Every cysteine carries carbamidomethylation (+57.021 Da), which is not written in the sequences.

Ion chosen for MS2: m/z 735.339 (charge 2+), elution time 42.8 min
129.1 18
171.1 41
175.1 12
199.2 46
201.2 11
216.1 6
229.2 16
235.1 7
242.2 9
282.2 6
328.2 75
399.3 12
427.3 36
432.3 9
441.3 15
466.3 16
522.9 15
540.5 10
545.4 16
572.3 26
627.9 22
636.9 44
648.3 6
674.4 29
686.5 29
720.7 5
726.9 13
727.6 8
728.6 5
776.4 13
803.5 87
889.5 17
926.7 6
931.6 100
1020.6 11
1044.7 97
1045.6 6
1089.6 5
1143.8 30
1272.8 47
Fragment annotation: 175.1 is y1 +R, 648.3 is y6, 776.4 is y7 +Q, 889.5 is y8 +L, 1020.6 is y9 +M, 235.1 is b2 +YA, 229.2 is y2-NH3, 432.3 is b4-H2O
Peptide call: YASQMLQDAESAR (fairly high)
Mods: none; Monoisotopic mass: 1468.6616 Da; Explained intensity: 9%; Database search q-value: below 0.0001; Protein match: Endonuclease/exonuclease/phosphatase family protein (TGME49_293190, A0A125YFF2); Location: 147-159; Organism: Toxoplasma gondii; Observed mass: 1468.663 Da; Order taken from the database: Y1-A2, S3-Q4, D8-A12

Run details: Sample: Toxoplasma gondii. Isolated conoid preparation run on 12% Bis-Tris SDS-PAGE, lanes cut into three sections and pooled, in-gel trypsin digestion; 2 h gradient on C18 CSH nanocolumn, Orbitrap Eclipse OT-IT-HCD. For digestion, trypsin was used. The mass spectrometer was Orbitrap Eclipse. Fragment m/z values are accurate only to about 0.5.